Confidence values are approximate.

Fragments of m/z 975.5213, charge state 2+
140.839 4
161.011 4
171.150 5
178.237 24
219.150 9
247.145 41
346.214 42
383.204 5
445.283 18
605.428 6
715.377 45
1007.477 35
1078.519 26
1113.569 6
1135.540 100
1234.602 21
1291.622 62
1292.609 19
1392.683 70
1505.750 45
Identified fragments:
715.377,y_6
1007.477,y_8
1078.519,y_9
1135.540,y_10
1234.602,y_11
1291.622,y_12
1392.683,y_13
1505.750,y_14
247.145,b_2
346.214,b_3
445.283,b_4
219.150,a_2
Peptide candidates:
  VFVVLTGVGAYEPSELNR: secure, 99%
Monoisotopic mass: 1949.0258 Da | Share of listed intensity explained: 88% | Protein match: Epimerase family protein SDR39U1 isoform X1 (LOC113496065, A0A7E5VRH2) | Measured neutral mass: 1949.028 Da

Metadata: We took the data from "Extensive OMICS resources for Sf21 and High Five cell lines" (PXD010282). Species in the dataset: Spodoptera frugiperda and Trichoplusia ni. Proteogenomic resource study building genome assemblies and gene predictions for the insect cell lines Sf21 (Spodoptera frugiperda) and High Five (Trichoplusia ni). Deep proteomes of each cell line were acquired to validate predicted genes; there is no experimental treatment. Sample conditions: strain: High Five; material: cells; extract: tryptic peptides, high pH reversed-phase prefractionated; method: MaxQuant Andromeda peak list, HCD FTMS. Proteolysis was carried out with trypsin. Where isotope peaks gave a fragment's charge, it was converted to its singly charged m/z.